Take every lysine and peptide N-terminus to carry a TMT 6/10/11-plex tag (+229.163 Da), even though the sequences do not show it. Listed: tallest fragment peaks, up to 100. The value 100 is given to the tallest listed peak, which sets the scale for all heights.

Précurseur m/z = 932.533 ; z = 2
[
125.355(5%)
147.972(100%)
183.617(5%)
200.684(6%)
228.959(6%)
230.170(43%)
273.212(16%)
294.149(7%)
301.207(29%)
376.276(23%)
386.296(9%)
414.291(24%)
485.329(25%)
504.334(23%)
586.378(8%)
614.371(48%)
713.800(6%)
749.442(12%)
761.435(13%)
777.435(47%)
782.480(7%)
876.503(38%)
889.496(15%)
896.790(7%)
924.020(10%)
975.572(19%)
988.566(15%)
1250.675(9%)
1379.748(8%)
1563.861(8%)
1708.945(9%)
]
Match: ALAEYVVQQEGAK (near certain)
PTMs: only the fixed ones
Elemental formula: C78[13C]8H140N18[15N]2O25
Monoisotopic mass: 1863.0508 Da
Matched intensity: 72%
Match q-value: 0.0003
Order not shown by the fragments: Q9-E10, G11-A12
Annotation:
230.17	cleaved tag
273.21	a(1)
301.21	b(1)
376.28	y(1)
386.30	a(2)
414.29	b(2)
485.33	b(3)
504.33	y(3)
586.38	a(4)
614.37	b(4)
749.44	a(5)
761.44	y(5)
777.44	b(5)
876.50	b(6)
889.50	y(6)
924.02	precursor-NH3++
975.57	b(7)
988.57	y(7)
1379.75	y(10)
1563.86	y(12)

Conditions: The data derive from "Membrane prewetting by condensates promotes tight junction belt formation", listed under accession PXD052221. Taxonomy: Canis lupus familiaris. Sample conditions: strain: MDCK-II. Enzyme used for proteolysis: trypsin. The spectra were recorded on Orbitrap Fusion Lumos.